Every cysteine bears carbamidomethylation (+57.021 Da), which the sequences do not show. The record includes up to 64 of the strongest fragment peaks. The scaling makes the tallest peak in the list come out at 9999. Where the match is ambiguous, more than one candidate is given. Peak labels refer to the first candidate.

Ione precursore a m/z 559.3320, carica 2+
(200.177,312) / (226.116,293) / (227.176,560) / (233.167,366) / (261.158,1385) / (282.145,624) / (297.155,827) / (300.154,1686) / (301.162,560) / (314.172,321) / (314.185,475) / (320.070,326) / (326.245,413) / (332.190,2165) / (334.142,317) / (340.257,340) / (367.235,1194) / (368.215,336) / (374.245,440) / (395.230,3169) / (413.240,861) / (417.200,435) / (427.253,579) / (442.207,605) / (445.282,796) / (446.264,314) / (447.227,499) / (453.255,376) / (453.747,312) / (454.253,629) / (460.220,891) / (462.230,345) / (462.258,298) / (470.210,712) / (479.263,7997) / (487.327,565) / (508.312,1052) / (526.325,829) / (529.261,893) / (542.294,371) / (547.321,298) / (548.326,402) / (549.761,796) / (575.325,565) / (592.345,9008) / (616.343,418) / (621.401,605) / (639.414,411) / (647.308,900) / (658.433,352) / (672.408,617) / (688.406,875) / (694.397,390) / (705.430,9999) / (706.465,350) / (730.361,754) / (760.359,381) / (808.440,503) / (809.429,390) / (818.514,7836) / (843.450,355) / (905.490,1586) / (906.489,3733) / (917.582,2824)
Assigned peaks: y2 261.16; y3 332.19; y4 479.26; y5 592.35; y6 705.43; y7 818.51; y8 917.58; b3 300.15; b4 413.24; b5 526.33; b6 639.41; y3-H2O 314.19; y4-NH3 462.23; y5-NH3 575.33; y6-NH3 688.41; b3-H2O 282.15; b4-H2O 395.23; b5-H2O 508.31; b6-H2O 621.40; internal LL 227.18; internal VLL 326.25; internal LLI 340.26; internal LIF 374.25; internal LIFA 445.28; internal LLIF 487.33
Possible sequences:
- EAVLLIFANK, 99%
PTMs: none; Share of listed intensity explained: 70%; Bond coverage: 7 of 9; Neutral mass: 1116.649 Da; Order not fixed by the main ion series: E1-A2, N9-K10

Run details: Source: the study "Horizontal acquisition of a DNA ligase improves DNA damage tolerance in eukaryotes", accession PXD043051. Origin (species): Adineta vaga. Sample details: material: whole animal soluble protein extract. Enzymatic digestion was performed using trypsin. Mass spectrometer used: timsTOF Pro.